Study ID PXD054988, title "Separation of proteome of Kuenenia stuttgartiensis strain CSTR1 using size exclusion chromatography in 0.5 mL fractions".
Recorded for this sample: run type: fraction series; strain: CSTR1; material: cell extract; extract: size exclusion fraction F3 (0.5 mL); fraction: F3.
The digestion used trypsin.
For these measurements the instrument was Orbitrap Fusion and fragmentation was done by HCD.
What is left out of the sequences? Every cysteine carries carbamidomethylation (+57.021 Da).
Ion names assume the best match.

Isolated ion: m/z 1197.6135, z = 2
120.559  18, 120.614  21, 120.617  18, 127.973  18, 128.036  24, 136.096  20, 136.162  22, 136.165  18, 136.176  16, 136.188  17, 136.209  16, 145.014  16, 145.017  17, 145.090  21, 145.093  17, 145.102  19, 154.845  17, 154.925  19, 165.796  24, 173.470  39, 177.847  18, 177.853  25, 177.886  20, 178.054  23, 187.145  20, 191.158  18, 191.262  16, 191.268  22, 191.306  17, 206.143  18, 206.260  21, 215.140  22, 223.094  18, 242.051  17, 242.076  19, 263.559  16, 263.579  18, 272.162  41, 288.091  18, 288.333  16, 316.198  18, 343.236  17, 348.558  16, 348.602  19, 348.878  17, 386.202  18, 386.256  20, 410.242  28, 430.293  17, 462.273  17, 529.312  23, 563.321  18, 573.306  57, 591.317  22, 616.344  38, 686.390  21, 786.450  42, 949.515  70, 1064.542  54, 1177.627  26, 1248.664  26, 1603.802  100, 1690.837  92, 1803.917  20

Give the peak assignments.
529.312 = y5, 616.344 = y6 +S, 786.450 = y8 +GL, 949.515 = y9 +Y, 1064.542 = y10 +D, 1177.627 = y11 +I, 1248.664 = y12 +A, 1603.802 = y15 +PEE, 1690.837 = y16 +S, 1803.917 = y17 +I, 215.140 = b2 +TI, 272.162 = b3 +G, 591.317 = b6 +VGY, 410.242 = b5-H2O, 573.306 = b6-H2O, 686.390 = b7-H2O, 187.145 = a2, 563.321 = a6

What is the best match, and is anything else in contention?
TIGVGYISPEEAIDYGLSGPSLR - very high

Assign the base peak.
Ion: y15. m/z: 1603.802. Corresponds to the last 15 residues (PEEAIDYGLSGPSLR), charge 1+.

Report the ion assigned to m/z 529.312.
m/z 529.312: y5, the last 5 residues (GPSLR), charge 1+.

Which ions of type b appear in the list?
b2, b3 and b6.